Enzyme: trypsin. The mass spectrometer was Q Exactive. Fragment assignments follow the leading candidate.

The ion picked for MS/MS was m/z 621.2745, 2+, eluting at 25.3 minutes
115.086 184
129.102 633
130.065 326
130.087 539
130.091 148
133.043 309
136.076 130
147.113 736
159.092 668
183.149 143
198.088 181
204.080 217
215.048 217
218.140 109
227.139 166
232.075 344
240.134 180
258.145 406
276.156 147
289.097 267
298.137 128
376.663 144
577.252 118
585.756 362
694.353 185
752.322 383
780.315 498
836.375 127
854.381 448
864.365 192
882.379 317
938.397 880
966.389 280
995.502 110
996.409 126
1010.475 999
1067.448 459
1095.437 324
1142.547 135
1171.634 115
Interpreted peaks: none
Putative peptide: none found